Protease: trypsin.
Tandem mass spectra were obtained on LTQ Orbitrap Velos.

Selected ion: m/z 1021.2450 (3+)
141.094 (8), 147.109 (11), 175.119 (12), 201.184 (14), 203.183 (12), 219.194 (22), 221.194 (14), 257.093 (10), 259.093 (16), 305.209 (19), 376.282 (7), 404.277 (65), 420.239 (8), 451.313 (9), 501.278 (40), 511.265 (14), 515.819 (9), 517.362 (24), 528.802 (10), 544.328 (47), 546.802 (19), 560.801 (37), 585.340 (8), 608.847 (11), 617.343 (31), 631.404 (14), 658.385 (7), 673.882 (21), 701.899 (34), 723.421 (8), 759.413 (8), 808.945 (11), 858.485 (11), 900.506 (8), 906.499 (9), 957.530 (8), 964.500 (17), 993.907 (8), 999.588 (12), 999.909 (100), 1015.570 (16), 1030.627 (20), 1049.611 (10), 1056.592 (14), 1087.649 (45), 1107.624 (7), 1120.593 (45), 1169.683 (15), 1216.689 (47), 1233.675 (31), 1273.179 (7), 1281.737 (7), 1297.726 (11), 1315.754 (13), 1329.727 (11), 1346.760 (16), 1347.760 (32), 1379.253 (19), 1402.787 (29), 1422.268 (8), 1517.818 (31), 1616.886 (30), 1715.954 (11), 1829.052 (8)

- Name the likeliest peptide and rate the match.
  (itraq8)-VLNM(ox)ADGVLLVVDSVEGPK(itraq8)PQTR (99%)

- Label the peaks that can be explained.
  - precursor-64(3+), 999.91
- b1, 404.28
- y8, 1216.69
- y7(2+), 544.33
- y7, 1087.65
- b8, 1120.59
- y4, 501.28
- y10(2+), 701.90
- b9, 1233.68
- y11, 1517.82
- y12, 1616.89
- y10, 1402.79
- b2, 517.36
- y6, 1030.63
- whole tag, 305.21
- b6, 964.50
- precursor-17(3+), 1015.57
- b10, 1346.76
- b9-64, 1169.68
- b8-64, 1056.59
- b3, 631.40
- y9, 1315.75
- y1, 175.12
- y12(2+), 808.95
- y8(2+), 608.85
- y13, 1715.95
- y13(2+), 858.49
- y17(2+), 1049.61
- y6(2+), 515.82
- y14-17(2+), 906.50
- b6-64, 900.51
- b7-64, 957.53
- y14, 1829.05
- y11(2+), 759.41
- y9(2+), 658.39
- a1, 376.28
- y21(2+), 1273.18

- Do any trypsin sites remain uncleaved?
  Count: 0.

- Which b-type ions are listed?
  b1, b2, b3, b6, b8, b9 and b10.